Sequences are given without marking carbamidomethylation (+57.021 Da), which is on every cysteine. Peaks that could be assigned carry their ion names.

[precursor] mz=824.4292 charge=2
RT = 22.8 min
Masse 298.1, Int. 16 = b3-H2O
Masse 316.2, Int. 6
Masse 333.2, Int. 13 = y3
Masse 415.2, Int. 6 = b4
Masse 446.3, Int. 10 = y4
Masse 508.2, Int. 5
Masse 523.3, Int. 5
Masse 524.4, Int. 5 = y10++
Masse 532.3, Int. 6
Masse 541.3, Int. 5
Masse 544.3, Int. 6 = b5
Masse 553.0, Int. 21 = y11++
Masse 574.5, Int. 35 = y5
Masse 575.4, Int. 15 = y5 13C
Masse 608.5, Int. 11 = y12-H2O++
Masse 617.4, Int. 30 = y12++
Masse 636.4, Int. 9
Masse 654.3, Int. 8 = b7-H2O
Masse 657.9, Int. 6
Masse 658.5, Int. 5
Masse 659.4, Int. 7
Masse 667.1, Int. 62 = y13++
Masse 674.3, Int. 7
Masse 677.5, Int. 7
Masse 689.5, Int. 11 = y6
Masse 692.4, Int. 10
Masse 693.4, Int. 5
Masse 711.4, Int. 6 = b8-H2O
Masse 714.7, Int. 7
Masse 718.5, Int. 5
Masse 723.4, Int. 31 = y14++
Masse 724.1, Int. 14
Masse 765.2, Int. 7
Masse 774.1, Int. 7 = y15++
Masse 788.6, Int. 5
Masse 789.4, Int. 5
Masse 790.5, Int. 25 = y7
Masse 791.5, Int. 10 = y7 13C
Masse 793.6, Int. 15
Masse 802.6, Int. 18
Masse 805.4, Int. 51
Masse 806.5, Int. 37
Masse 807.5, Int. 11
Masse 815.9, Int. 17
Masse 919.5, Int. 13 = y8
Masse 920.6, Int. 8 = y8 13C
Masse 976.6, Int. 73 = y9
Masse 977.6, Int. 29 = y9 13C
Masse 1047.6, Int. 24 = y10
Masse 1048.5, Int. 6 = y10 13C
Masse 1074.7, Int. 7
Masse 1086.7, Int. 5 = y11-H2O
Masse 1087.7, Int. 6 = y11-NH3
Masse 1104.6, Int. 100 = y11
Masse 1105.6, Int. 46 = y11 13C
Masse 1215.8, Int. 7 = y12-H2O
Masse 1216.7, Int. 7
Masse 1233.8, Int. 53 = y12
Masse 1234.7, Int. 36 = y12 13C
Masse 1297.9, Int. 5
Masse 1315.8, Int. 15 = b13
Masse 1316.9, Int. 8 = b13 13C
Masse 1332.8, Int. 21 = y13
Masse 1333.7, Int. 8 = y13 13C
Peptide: TTIVEGAGETDKISAR (99%)
Modified residues: none
Calculated mass: 1646.8475 Da
Precursor error: -2.2 ppm
Bonds covered: 13 of 15
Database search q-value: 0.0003
Species: Bacillus subtilis
Neutral mass: 1646.844 Da
Peptide ends: one end was not made by the enzyme

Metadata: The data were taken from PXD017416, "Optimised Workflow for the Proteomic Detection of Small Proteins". The specimen is from Bacillus subtilis subsp. subtilis str. 168. Digestion protease: trypsin. Fragmentation used: CID. Fragment masses are of low resolution, good to about 0.5 m/z.